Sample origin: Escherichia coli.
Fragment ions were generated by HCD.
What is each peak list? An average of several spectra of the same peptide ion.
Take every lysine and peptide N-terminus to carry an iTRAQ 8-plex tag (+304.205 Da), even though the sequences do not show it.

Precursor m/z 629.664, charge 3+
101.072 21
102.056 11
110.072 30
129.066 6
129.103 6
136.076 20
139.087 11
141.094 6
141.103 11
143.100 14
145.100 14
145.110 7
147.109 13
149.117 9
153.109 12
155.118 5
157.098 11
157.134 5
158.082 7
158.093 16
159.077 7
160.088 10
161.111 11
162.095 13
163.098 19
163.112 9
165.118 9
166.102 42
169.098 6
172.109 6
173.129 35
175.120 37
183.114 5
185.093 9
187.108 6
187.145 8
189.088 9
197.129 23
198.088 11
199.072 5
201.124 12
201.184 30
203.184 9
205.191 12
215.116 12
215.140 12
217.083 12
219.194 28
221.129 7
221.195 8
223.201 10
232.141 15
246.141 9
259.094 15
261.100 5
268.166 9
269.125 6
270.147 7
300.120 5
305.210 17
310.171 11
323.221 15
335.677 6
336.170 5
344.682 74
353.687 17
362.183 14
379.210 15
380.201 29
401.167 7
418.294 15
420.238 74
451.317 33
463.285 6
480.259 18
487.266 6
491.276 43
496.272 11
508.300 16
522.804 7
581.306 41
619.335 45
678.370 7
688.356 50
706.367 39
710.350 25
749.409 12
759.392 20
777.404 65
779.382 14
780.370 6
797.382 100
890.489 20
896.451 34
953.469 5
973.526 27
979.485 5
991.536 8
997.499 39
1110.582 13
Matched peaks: y1+ (175.120); y2+ (232.141); y3+ (379.210); y4+ (480.259); y5+ (581.306); y6+ (710.350); y7+ (797.382); y8+ (896.451); y9+ (997.499); y10+ (1110.582); b1+ (420.238); b2+ (491.276); b3+ (619.335); b4+ (706.367); b5+ (777.404); b6+ (890.489); b7+ (991.536); y1-NH3+ (158.093); y2-NH3+ (215.116); y3-NH3+ (362.183); y9-H2O+ (979.485); b4-H2O+ (688.356); b5-H2O+ (759.392); b7-H2O+ (973.526); a2+ (463.285); a4+ (678.370); a5+ (749.409); int SA (159.077); int VS-H2O (169.098); int TV-CO (173.129); int TV-H2O (183.114); int VS (187.108); int LT-CO (187.145); int SE-CO (189.088); int LT-H2O (197.129); int SE-H2O (199.072); int TV (201.124); int LT (215.140); int SE (217.083); Imm-Q (101.072); Imm-E (102.056); whole tag (305.210)
Best match: DAQSALTVSETTFGR
Estimated confidence: 99%
Modified residues: only the fixed ones; Explained intensity: 56%; Protein: Large ribosomal subunit protein uL4 (rplD, P60723); Position in protein: 7-21; Organism: Escherichia coli; Order not shown by the fragments: none